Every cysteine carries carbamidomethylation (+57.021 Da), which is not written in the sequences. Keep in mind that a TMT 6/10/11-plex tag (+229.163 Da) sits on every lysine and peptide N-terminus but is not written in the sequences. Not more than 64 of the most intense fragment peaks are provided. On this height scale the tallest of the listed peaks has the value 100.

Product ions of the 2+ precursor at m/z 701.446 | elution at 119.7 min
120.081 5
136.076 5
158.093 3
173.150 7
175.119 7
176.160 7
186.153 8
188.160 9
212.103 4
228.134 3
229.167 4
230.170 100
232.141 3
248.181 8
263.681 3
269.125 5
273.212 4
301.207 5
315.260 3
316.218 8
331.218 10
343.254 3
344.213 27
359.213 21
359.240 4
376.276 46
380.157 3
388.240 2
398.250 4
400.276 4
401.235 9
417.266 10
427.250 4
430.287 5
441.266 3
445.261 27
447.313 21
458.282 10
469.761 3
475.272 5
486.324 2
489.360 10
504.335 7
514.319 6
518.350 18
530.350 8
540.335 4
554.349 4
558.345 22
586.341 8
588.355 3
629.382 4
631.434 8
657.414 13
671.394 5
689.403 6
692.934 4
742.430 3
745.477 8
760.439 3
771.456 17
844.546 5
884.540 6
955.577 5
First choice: NTLVNIAAK - secure
PTMs: only the fixed ones | Formula: C57[13C]8H114N14[15N]2O17 | Monoisotopic mass: 1400.8757 Da | Explained intensity: 61% | Bond coverage: 8 of 8 | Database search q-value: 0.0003 | Protein match: 50S ribosomal protein L10 (EMIHUDRAFT_443529, R1EH59) | Location: 99-107 | Observed mass: 1400.877 Da | Order not shown by the fragments: none
Annotation: 230.170 = intact tag, 376.276 = y1, 344.213 = b1, 445.261 = b2, 558.345 = b3, 447.313 = y2, 518.350 = y3, 771.456 = b5, 657.414 = b4, 417.266 = a2, 631.434 = y4, 745.477 = y5, 530.350 = a3, 316.218 = y4 2+, 884.540 = b6, 430.287 = y2-NH3, 844.546 = y6, 955.577 = b7, 427.250 = b2-H2O, 540.335 = b3-H2O, 692.934 = parent-NH3 2+, 228.134 = int NI

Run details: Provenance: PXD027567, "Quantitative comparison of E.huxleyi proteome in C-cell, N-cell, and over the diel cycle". The biological material was derived from Emiliania huxleyi. Protease: trypsin. Setup: Q Exactive HF, HCD.